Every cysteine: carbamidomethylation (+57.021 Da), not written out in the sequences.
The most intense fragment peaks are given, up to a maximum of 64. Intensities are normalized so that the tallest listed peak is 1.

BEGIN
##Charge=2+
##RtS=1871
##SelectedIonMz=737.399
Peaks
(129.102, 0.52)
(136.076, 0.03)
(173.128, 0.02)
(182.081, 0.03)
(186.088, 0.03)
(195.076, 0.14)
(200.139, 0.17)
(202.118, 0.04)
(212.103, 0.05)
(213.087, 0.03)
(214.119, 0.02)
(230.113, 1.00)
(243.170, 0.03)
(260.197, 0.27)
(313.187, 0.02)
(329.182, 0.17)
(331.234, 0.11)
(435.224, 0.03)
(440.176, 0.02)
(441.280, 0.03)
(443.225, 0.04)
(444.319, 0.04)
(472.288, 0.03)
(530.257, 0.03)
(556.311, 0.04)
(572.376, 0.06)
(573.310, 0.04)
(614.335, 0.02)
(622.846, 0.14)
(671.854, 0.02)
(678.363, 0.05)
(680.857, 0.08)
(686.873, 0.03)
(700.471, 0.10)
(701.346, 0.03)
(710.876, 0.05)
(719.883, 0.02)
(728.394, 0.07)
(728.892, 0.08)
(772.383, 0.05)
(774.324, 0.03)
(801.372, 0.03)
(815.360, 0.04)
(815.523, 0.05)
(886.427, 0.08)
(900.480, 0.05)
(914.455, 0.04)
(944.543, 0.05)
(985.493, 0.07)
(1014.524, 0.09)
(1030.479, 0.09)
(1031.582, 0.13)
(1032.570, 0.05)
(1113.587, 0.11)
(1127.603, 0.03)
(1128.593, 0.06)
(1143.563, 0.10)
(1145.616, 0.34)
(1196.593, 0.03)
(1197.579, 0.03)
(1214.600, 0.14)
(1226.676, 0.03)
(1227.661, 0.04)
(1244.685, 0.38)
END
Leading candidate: TQVNSEDKGALAKL, confident
Mods: none
Formula: C62H108N18O23
Calculated monoisotopic mass: 1472.7835 Da
Share of listed intensity explained: 70%
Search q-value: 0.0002
Observed mass: 1472.783 Da
Assignments: 200.139 [int. AK], 202.118 [a_2], 212.103 [b_2-H2O], 213.087 [b_2-NH3], 214.119 [int. VN], 230.113 [b_2], 243.170 [y_2-NH3], 260.197 [y_2], 313.187 [int. GALA], 329.182 [b_3], 331.234 [y_3], 443.225 [b_4], 444.319 [y_4], 530.257 [b_5], 572.376 [y_6], 573.310 [y_11++], 614.335 [y_12-NH3++], 622.846 [y_12++], 671.854 [b_13++], 678.363 [y_13-NH3++], 686.873 [y_13++], 700.471 [y_7], 728.394 [prec-H2O++], 728.892 [prec-NH3++], 774.324 [b_7], 944.543 [y_9], 1030.479 [b_10], 1031.582 [y_10], 1127.603 [y_11-H2O], 1128.593 [y_11-NH3], 1143.563 [b_11], 1145.616 [y_11], 1196.593 [b_12-H2O], 1197.579 [b_12-NH3], 1214.600 [b_12], 1226.676 [y_12-H2O], 1227.661 [y_12-NH3], 1244.685 [y_12]

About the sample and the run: Source organism: Homo sapiens. Digestion enzyme: chymotrypsin. Data were collected with HCD fragmentation on Q Exactive.